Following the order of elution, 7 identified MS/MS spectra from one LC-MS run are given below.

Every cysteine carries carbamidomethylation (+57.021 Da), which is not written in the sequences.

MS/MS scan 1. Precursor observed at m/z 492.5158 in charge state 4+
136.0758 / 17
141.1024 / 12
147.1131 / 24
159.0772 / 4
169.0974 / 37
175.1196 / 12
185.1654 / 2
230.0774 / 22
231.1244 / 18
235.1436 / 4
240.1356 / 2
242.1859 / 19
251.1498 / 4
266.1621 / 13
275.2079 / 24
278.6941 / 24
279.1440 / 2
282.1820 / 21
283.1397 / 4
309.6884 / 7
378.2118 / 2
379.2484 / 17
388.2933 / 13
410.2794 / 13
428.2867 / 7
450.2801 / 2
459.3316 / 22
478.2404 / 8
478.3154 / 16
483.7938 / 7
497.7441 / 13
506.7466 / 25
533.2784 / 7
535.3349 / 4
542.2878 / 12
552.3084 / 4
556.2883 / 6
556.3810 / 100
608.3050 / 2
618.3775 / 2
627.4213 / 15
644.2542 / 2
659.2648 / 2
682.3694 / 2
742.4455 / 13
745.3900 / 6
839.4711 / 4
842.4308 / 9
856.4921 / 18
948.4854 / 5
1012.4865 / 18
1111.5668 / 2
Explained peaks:
141.1024	internal AP-CO
147.1131	y1+
159.0772	internal TG
169.0974	internal AP
230.0774	internal ND
240.1356	internal APA
242.1859	internal LK
251.1498	internal HI
266.1621	b2+
275.2079	y2+
278.6941	y5++
282.1820	internal PAL
379.2484	b3+
388.2933	y3+
410.2794	internal PALK
459.3316	y4+
478.2404	b9++
478.3154	b4+
497.7441	b10-H2O++
506.7466	b10++
535.3349	b5+
556.2883	b11++
556.3810	y5+
618.3775	b6-CH4SO+
627.4213	y6+
682.3694	b6+
742.4455	y7+
839.4711	y8-NH3+
842.4308	y17-H2O++
856.4921	y8+
1012.4865	b10+
1111.5668	b11+
Interpretation: KHIVGM(ox)TGDGVNDAPALKK (0.99)
Molecular formula: C84H143N25O27S

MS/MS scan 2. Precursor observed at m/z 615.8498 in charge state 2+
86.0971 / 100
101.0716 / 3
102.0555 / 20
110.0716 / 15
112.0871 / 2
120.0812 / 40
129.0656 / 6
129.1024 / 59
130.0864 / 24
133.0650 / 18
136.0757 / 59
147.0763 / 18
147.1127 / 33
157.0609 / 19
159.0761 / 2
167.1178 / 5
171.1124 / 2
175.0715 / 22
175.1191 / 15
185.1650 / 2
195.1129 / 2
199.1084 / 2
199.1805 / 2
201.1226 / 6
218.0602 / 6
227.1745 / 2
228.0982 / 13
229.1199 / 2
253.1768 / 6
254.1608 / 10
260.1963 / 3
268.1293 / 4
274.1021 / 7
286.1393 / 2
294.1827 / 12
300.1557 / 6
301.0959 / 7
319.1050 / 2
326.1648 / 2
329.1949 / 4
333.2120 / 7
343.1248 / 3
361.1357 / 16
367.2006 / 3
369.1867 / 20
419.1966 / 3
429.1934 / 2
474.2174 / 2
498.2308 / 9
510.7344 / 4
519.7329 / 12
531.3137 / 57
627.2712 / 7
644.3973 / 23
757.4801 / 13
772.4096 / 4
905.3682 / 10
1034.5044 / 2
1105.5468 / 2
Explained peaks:
86.0971	imm(L/I)
129.1024	y1-H2O+
130.0864	y1-NH3+
147.0763	a2+
147.1127	y1+
157.0609	b2-H2O+
159.0761	internal SA
171.1124	internal PT-CO
175.0715	b2+
199.1084	internal PT
199.1805	internal LL-CO
201.1226	internal DL-CO
227.1745	internal LL
228.0982	b3-H2O+
229.1199	internal DL
268.1293	internal PTS-H2O
274.1021	internal SAD
286.1393	internal PTS
300.1557	internal ADL
333.2120	y3+
343.1248	b4-H2O+
361.1357	b4+
474.2174	b5+
531.3137	y5+
644.3973	y6+
757.4801	y7+
Interpretation: SSADLLLPTSVK (0.99)
Molecular formula: C54H95N13O19

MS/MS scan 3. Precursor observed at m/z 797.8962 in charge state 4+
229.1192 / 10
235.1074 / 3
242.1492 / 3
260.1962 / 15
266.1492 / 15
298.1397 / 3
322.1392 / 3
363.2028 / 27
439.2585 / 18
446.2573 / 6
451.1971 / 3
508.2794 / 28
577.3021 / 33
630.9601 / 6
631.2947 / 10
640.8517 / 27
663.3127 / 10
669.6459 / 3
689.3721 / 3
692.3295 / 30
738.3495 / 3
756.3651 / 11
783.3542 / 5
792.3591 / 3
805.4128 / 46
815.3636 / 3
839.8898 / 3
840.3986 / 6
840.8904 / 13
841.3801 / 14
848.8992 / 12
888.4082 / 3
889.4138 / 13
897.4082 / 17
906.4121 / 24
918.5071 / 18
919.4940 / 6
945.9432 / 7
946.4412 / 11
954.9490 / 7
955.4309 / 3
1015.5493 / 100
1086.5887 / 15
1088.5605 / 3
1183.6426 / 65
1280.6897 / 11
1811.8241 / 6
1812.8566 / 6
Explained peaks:
229.1192	b2+
260.1962	y2+
266.1492	internal PPA
298.1397	b3-H2O+
363.2028	internal PPPA
439.2585	internal PLLD
446.2573	y4+
508.2794	y9++
577.3021	y5+
640.8517	y12++
689.3721	y13++
692.3295	y6+
805.4128	y7+
839.8898	b15-H2O++
840.3986	b15-NH3++
848.8992	b15++
897.4082	b16-H2O++
906.4121	b16++
918.5071	y8+
945.9432	b17-H2O++
946.4412	b17-NH3++
954.9490	b17++
1015.5493	y9+
1086.5887	y10+
1183.6426	y11+
1280.6897	y12+
1811.8241	b16+
Interpretation: EVSEEGKTHHGKDYVDPPPAPLLDMGELK (0.90)
Molecular formula: C140H218N36O47S; Species: Arabidopsis thaliana

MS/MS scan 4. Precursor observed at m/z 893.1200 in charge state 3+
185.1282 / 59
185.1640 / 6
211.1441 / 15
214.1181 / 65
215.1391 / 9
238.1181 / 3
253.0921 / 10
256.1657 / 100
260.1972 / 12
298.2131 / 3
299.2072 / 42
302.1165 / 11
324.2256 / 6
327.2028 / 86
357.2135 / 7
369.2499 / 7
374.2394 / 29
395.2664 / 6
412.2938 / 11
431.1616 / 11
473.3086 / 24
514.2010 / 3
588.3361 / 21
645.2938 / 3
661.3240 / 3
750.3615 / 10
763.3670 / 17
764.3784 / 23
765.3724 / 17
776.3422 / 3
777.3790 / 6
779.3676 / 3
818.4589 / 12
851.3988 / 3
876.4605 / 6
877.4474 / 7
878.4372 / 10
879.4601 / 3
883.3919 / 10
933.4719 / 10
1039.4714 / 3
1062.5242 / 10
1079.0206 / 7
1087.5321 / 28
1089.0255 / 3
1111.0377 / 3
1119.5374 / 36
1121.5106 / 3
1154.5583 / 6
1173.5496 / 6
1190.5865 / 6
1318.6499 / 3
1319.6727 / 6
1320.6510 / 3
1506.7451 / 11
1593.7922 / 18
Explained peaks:
185.1282	b2+
211.1441	internal LP
214.1181	internal VN
215.1391	internal TL
256.1657	b3+
260.1972	y2+
299.2072	a4+
302.1165	internal PGM(ox)
327.2028	b4+
357.2135	y3-NH3+
374.2394	y3+
431.1616	internal PGM(ox)E
473.3086	y4+
588.3361	y5+
645.2938	internal PGM(ox)ETL
933.4719	y8+
1062.5242	y9+
1087.5321	y20-CH4SO++
1111.0377	y20-NH3++
1119.5374	y20++
1173.5496	y10-NH3+
1190.5865	y10+
1506.7451	y13+
1593.7922	y14+
Interpretation: IAAALPGM(ox)ETLSSTKQEDMVDVNLK (0.98)
Molecular formula: C113H193N29O41S2

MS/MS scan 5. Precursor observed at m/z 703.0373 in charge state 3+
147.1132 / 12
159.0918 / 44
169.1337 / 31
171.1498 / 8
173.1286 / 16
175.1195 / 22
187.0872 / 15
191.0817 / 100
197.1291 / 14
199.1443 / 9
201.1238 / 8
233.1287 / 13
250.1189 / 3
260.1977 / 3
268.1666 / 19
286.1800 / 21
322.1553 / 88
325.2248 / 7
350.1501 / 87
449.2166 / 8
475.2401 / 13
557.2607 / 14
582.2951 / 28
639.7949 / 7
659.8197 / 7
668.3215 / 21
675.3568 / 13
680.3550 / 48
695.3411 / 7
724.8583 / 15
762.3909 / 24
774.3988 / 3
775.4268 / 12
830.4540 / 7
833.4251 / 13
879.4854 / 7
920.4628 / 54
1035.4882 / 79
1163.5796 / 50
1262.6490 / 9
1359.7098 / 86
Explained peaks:
159.0918	imm(W)
169.1337	internal PV-CO
171.1498	internal VV-CO
173.1286	internal SL-CO
175.1195	y1+
197.1291	internal PV
199.1443	internal VV
201.1238	internal SL
322.1553	a2+
325.2248	internal PVK
350.1501	b2+
449.2166	b3+
475.2401	y3+
582.2951	y10++
675.3568	y5+
680.3550	y12++
762.3909	y6+
833.4251	y7+
879.4854	y16++
920.4628	y8+
1035.4882	y9+
1163.5796	y10+
1262.6490	y11+
1359.7098	y12+
Interpretation: YWVVSLPVKDSASSLWNR (0.99)
Molecular formula: C98H147N25O27; Species: Arabidopsis thaliana

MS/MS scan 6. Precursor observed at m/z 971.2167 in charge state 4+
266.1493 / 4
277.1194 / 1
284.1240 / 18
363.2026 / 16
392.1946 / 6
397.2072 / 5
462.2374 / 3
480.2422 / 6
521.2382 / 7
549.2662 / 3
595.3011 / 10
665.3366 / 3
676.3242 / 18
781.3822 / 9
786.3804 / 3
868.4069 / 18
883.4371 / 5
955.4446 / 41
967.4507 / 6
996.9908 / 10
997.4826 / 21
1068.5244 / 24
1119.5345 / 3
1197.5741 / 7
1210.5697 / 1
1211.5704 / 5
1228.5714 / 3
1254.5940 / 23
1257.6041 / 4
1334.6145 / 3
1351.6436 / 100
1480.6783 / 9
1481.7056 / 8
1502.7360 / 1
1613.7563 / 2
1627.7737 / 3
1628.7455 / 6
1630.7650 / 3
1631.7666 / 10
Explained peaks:
266.1493	internal PPA
277.1194	internal FE
284.1240	internal EPG
363.2026	internal PPPA
392.1946	internal PFF
397.2072	internal PGEL
480.2422	b5-NH3+
521.2382	internal PFFE
595.3011	y4+
676.3242	y11++
781.3822	y5+
868.4069	y6+
955.4446	y7+
967.4507	b10-H2O+
996.9908	b19-H2O++
997.4826	b19-NH3++
1068.5244	y8+
1119.5345	b21-NH3++
1197.5741	y9+
1210.5697	b12-H2O+
1211.5704	b12-NH3+
1228.5714	b12+
1254.5940	y10+
1257.6041	b23-NH3++
1334.6145	y11-NH3+
1351.6436	y11+
1480.6783	y12+
1502.7360	b14-NH3+
1627.7737	y13+
1630.7650	b15-H2O+
1631.7666	b15-NH3+
Interpretation: QPIGTSAQSDKDYKEPPPAPFFEPGELSSWSFWR (0.90)
Molecular formula: C180H253N43O54; Species: Arabidopsis thaliana

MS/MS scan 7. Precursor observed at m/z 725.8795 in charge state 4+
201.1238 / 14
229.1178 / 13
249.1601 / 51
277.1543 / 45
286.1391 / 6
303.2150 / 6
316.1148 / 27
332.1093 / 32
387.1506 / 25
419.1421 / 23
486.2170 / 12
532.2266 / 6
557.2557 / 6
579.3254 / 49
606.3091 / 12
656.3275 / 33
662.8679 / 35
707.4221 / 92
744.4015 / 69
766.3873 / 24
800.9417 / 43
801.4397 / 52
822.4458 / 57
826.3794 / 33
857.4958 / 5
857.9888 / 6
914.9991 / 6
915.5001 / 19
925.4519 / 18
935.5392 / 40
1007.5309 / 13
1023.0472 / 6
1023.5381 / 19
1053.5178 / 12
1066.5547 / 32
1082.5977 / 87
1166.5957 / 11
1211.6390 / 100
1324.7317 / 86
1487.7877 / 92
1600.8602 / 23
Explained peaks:
201.1238	internal LS
229.1178	internal DL
249.1601	internal LY-CO
277.1543	internal LY
286.1391	internal VGE
303.2150	y2+
316.1148	internal GEE
332.1093	internal SED
387.1506	internal GEEA
419.1421	internal SSED
579.3254	y4+
656.3275	b7+
662.8679	y10++
707.4221	y5+
744.4015	y11++
800.9417	y12++
801.4397	y12++ M+1
822.4458	y6+
857.4958	y13++
914.9991	y14++
935.5392	y7+
1023.0472	y16++
1066.5547	y17++
1082.5977	y8+
1211.6390	y9+
1324.7317	y10+
1487.7877	y11+
1600.8602	y12+
Interpretation: AVVGEEALSSEDLLYLEFLDKFERK (0.99)
Molecular formula: C132H206N30O43

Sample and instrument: organism=Arabidopsis thaliana. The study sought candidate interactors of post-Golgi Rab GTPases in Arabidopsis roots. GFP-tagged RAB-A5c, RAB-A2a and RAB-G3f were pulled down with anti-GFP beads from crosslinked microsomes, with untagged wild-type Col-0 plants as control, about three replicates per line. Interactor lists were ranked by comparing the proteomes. Sample conditions: strain: Col-0; material: roots; treatment: naphthyl acetic acid; dose: 5 µM; time: 3 days after treatment (17 days growth); medium: 0.3x Murashige and Skoog, 1% sucrose, liquid; extract: anti-GFP co-immunoprecipitation of crosslinked microsomes. The peptides come from proteins digested with trypsin. Acquired on Q Exactive.